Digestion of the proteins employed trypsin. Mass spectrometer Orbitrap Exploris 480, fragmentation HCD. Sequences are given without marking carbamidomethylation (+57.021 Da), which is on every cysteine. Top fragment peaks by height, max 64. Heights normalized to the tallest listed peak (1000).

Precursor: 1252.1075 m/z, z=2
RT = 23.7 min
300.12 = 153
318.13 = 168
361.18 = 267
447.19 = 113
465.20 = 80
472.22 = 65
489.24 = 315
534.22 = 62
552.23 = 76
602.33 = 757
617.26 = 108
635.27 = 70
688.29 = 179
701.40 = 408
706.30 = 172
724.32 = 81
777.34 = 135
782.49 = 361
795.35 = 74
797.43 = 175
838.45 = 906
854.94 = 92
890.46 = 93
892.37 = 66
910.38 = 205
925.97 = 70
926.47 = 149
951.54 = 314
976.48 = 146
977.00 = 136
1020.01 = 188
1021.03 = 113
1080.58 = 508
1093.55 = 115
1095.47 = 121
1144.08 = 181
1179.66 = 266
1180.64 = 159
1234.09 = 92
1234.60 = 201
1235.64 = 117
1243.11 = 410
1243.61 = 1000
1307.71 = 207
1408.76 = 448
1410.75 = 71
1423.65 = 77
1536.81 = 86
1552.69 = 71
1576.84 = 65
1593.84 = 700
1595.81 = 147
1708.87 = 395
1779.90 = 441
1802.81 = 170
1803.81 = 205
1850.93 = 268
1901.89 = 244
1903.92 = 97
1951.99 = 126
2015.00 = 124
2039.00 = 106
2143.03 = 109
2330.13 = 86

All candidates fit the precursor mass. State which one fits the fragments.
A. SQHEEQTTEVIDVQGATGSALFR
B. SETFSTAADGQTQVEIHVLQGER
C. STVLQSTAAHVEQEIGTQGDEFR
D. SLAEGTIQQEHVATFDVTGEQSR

Choice B (SETFSTAADGQTQVEIHVLQGER). Counting the matched b and y ions gives 0 for A, 38 for B, 0 for C and 0 for D.

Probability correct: 99%
What each peak is: b_3-H2O at 300.12; b_3 at 318.13; y_3 at 361.18; b_4-H2O at 447.19; b_4 at 465.20; y_4-NH3 at 472.22; y_4 at 489.24; b_5-H2O at 534.22; b_5 at 552.23; y_5 at 602.33; b_6-H2O at 635.27; y_6 at 701.40; b_7-H2O at 706.30; b_7 at 724.32; b_8-H2O at 777.34; b_8 at 795.35; y_14²⁺ at 797.43; y_7 at 838.45; y_15²⁺ at 854.94; y_16²⁺ at 890.46; b_9-H2O at 892.37; b_9 at 910.38; y_17²⁺ at 925.97; y_17²⁺ iso1 at 926.47; y_8 at 951.54; y_18²⁺ at 976.48; y_19²⁺ at 1020.01; y_9 at 1080.58; y_20²⁺ at 1093.55; b_11 at 1095.47; y_21²⁺ at 1144.08; y_10 at 1179.66; precursor-H2O²⁺ at 1243.11; precursor-NH3²⁺ at 1243.61; y_11 at 1307.71; y_12 at 1408.76; b_14 at 1423.65; y_13 at 1536.81; b_15 at 1552.69; y_14 at 1593.84; y_15 at 1708.87; y_16 at 1779.90; b_17 at 1802.81; b_17 iso1 at 1803.81; y_17 at 1850.93; b_18 at 1901.89; y_18 at 1951.99; b_19 at 2015.00; y_19 at 2039.00; b_20 at 2143.03